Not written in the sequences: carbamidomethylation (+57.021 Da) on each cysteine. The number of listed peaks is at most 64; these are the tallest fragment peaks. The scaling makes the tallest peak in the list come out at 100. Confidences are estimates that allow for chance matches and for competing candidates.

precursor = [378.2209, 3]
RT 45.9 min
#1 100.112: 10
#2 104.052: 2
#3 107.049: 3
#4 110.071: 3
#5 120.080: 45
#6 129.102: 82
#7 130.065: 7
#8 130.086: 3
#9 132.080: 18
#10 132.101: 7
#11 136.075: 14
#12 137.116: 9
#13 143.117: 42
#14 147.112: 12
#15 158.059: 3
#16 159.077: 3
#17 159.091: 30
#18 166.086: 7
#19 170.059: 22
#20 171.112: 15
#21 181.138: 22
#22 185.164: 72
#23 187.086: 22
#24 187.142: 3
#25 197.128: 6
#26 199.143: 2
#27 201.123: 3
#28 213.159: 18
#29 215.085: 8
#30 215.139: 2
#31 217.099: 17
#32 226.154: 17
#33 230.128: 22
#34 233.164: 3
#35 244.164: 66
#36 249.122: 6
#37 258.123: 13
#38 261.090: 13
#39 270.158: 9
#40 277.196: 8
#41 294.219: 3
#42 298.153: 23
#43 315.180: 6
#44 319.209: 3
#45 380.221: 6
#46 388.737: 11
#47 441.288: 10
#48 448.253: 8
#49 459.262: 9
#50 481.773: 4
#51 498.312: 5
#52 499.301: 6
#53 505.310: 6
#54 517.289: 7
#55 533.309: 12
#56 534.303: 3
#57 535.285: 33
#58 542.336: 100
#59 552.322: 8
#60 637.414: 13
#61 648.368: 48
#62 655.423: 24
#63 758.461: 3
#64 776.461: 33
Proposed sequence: VAWKISGFPK, 0.90; alternatively VAWKLSGFPK, 0.05
Monoisotopic mass: 1131.6441 Da; Precursor mass error: -2.8 ppm; Matched intensity: 44%; Order taken from the database: G7-F8
Interpreted peaks, assuming the first: immonium F = 120.080; y1-H2O = 129.102; y1-NH3 = 130.086; a2 = 143.117; y1 = 147.112; immonium W = 159.091; b2 = 171.112; y2-H2O = 226.154; y2 = 244.164; y7-NH3^2 = 380.221; y7^2 = 388.737; y4 = 448.253; y8^2 = 481.773; int AWKI = 499.301; y9^2 = 517.289; y5 = 535.285; y6 = 648.368; y7 = 776.461

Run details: Derived from Homo sapiens. Experimental condition: material: cell lysate; method: SILAC, Q Exactive; silac pair: MCF-10A vs MCF-7. Fragmented using HCD.